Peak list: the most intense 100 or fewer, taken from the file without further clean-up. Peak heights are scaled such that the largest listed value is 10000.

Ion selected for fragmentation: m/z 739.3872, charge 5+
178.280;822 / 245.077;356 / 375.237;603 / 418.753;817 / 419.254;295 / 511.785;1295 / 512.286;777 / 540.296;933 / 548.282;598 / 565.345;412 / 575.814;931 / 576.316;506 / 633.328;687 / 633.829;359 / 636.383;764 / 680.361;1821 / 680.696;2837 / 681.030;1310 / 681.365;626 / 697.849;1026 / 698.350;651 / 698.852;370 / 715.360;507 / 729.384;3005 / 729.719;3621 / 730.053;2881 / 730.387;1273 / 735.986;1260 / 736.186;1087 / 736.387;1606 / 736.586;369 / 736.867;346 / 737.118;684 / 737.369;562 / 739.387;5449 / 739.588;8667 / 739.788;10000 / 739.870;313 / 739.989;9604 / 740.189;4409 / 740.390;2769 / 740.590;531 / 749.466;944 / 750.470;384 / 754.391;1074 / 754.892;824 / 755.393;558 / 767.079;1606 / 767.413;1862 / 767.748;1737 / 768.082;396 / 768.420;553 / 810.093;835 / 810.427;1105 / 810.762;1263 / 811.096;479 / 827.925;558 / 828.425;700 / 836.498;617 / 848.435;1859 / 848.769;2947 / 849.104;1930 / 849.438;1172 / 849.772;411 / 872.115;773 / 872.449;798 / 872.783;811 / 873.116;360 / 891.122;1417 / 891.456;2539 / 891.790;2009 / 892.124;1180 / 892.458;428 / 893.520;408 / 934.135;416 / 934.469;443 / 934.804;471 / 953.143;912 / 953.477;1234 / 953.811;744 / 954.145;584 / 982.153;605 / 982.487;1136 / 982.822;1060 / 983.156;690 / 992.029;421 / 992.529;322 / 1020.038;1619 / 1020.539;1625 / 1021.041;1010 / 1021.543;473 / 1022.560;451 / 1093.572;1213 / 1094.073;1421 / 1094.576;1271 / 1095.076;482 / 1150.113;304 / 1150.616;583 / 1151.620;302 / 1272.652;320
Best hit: KHVTVALSGEGADELFGGYNIYREPLSLKPFER (firm)
Modified residues: none
Molecular formula: C168H258N44O50
Monoisotopic mass: 3691.8998 Da
Intensity explained: 90%
Bonds covered: 13 of 32
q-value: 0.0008
From protein: Asparagine synthetase [glutamine-hydrolyzing] 1 (asnB, P54420)
Protein's organism: Bacillus subtilis
Observed mass: 3691.900 Da
Order not fixed by the main ion series: K1-V5, G17-K29, P30-R33
Peaks accounted for: internal DE (245.077), b(7)²⁺ (375.237), b(8)²⁺ (418.753), b(8)²⁺+i (419.254), b(10)²⁺ (511.785), b(10)²⁺+i (512.286), b(11)²⁺ (540.296), y(4) (548.282), b(5) (565.345), b(12)²⁺ (575.814), b(12)²⁺+i (576.316), b(13)²⁺ (633.328), b(13)²⁺+i (633.829), b(6) (636.383), y(17)³⁺ (680.361), y(17)³⁺+i (680.696), y(17)³⁺+2i (681.030), y(17)³⁺+3i (681.365), b(14)²⁺ (697.849), b(14)²⁺+i (698.350), b(14)²⁺+2i (698.852), y(18)³⁺ (729.384), y(18)³⁺+i (729.719), y(18)³⁺+2i (730.053), y(18)³⁺+3i (730.387), parent-NH3⁵⁺ (735.986), parent-NH3⁵⁺+i (736.186), parent-NH3⁵⁺+2i (736.387), parent-NH3⁵⁺+3i (736.586), parent⁵⁺ (739.387), parent⁵⁺+i (739.588), parent⁵⁺+2i (739.788), parent⁵⁺+3i (739.989), b(7) (749.466), b(7)+i (750.470), b(15)²⁺ (754.391), b(15)²⁺+i (754.892), b(15)²⁺+2i (755.393), y(19)³⁺ (767.079), y(19)³⁺+i (767.413), y(19)³⁺+2i (767.748), y(19)³⁺+3i (768.082), y(20)³⁺ (810.093), y(20)³⁺+i (810.427), y(20)³⁺+2i (810.762), y(20)³⁺+3i (811.096), b(16)²⁺ (827.925), b(16)²⁺+i (828.425), b(8) (836.498), y(21)³⁺ (848.435), y(21)³⁺+i (848.769), y(21)³⁺+2i (849.104), y(21)³⁺+3i (849.438), y(22)³⁺ (872.115), y(22)³⁺+i (872.449), y(22)³⁺+2i (872.783), y(22)³⁺+3i (873.116), y(23)³⁺ (891.122), y(23)³⁺+i (891.456), y(23)³⁺+2i (891.790), y(23)³⁺+3i (892.124), b(9) (893.520), y(24)³⁺ (934.135), y(24)³⁺+i (934.469), y(24)³⁺+2i (934.804), y(25)³⁺ (953.143), y(25)³⁺+i (953.477), y(25)³⁺+2i (953.811), y(25)³⁺+3i (954.145), y(26)³⁺ (982.153), y(26)³⁺+i (982.487), y(26)³⁺+2i (982.822), y(26)³⁺+3i (983.156), y(17)²⁺ (1020.038), y(17)²⁺+i (1020.539), y(17)²⁺+2i (1021.041), y(17)²⁺+3i (1021.543), b(10) (1022.560), y(18)²⁺ (1093.572), y(18)²⁺+i (1094.073), y(18)²⁺+2i (1094.576), y(18)²⁺+3i (1095.076), y(19)²⁺ (1150.113), b(12) (1150.616), b(12)+i (1151.620)

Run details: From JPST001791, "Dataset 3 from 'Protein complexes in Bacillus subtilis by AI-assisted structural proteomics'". Organism(s): Bacillus subtilis subsp. subtilis str. 168. Recorded for this sample: strain: 168; material: cells, soluble proteome; treatment: in-cell crosslinking with DSSO; extract: crosslinked peptides enriched by cation exchange and size exclusion chromatography. Digestion enzyme: trypsin. Measurements were performed with Orbitrap Fusion Lumos as the instrument.